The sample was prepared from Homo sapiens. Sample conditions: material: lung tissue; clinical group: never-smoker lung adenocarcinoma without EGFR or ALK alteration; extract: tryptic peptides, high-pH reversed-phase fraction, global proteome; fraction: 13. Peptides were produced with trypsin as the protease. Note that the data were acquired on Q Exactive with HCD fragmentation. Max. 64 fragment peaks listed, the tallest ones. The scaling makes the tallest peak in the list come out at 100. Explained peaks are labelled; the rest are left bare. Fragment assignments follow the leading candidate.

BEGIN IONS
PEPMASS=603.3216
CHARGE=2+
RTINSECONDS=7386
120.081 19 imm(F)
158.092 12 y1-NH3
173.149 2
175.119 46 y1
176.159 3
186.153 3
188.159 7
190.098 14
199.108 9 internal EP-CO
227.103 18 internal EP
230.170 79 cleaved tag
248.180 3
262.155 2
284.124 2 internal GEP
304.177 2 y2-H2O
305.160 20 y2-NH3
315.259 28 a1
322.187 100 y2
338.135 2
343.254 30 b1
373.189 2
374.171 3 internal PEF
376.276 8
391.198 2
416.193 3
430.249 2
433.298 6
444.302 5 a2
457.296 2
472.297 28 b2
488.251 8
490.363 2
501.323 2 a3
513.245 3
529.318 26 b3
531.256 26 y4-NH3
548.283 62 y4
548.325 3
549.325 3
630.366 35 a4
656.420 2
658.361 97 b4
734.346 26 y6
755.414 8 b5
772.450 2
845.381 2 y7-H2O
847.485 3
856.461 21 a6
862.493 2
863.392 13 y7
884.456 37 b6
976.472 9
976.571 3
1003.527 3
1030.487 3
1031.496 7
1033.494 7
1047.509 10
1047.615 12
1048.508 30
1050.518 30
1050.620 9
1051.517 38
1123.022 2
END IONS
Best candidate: [+229.1629]-IEGEPEFR (confidence 99%)
Modified residues: a TMT 6/10/11-plex tag on the N-terminus | Calculated monoisotopic mass: 1204.6291 Da | Backbone bonds with an ion: 7 of 7 | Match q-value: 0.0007 | Neutral mass: 1204.629 Da | Stretches of unproven order: none